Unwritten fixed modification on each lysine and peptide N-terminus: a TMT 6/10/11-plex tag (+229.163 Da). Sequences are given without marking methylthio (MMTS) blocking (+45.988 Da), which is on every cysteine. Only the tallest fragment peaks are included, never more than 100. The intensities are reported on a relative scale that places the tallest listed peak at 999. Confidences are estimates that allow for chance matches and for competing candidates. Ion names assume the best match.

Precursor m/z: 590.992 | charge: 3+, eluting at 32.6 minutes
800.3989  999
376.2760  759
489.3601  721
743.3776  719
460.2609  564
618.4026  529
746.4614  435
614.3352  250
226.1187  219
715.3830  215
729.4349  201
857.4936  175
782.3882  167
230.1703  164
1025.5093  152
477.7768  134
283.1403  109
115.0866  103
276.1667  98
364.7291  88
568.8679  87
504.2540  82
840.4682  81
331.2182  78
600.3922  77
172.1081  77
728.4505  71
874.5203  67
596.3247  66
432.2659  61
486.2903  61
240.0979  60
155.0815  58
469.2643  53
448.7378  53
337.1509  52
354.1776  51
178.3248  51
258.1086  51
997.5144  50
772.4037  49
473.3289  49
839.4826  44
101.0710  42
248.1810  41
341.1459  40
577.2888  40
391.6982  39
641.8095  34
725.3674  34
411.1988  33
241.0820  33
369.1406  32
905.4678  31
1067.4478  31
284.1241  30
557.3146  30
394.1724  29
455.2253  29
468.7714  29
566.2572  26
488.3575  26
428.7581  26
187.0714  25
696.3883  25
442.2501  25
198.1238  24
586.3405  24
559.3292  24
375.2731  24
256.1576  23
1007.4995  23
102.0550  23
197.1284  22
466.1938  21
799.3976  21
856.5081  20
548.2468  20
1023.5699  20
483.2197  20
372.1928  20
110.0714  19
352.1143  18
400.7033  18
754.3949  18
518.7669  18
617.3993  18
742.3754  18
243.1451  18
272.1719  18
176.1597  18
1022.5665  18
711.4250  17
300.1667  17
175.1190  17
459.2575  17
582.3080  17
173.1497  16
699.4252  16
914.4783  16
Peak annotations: {"101.0710": "immonium Q", "102.0550": "immonium E", "155.0815": "internal PG", "187.0714": "internal GE", "198.1238": "internal PQ-CO", "226.1187": "internal PQ", "230.1703": "intact tag", "240.0979": "internal QE-H2O", "258.1086": "internal QE", "283.1403": "internal GPQ", "284.1241": "internal EPG", "331.2182": "b1", "341.1459": "internal PGEG", "354.1776": "internal PQQ", "364.7291": "y4-H2O^2", "376.2760": "y1", "411.1988": "internal GPQQ", "428.7581": "y5-H2O^2", "432.2659": "a2", "442.2501": "b2-H2O", "460.2609": "b2", "477.7768": "y6-NH3^2", "483.2197": "internal PQQE", "486.2903": "y6^2", "489.3601": "y2", "557.3146": "b3", "566.2572": "internal PGEGPQ", "586.3405": "a4", "596.3247": "b4-H2O", "600.3922": "y3-H2O", "614.3352": "b4", "618.4026": "y3", "715.3830": "a5", "725.3674": "b5-H2O", "728.4505": "y4-H2O", "729.4349": "y4-NH3", "743.3776": "b5", "746.4614": "y4", "772.4037": "a6", "782.3882": "b6-H2O", "800.3989": "b6", "856.5081": "y5-H2O", "857.4936": "y5-NH3", "874.5203": "y5", "997.5144": "a8", "1007.4995": "b8-H2O", "1025.5093": "b8"}
Call: TEPGEGPQQEIK 99%
Elemental formula: C71[13C]8H129N17[15N]2O26; Monoisotopic mass: 1769.9565 Da; Bond coverage: 11 of 11; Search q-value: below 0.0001; Protein match: Striated muscle-specific serine/threonine-protein kinase (Speg, Q62407); Position in protein: 585-596; Neutral mass: 1769.954 Da

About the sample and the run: Source species: Mus musculus. Conditions of this sample: strain: C57BL/6J; material: quadriceps muscle; extract: TiO2 phosphopeptide enrichment (acetyl-lysine flow-through); sex: male; mixed groups: young, aged, aged + Corylin, pooled reference. For digestion, trypsin was used. Which instrument? Orbitrap Fusion Lumos.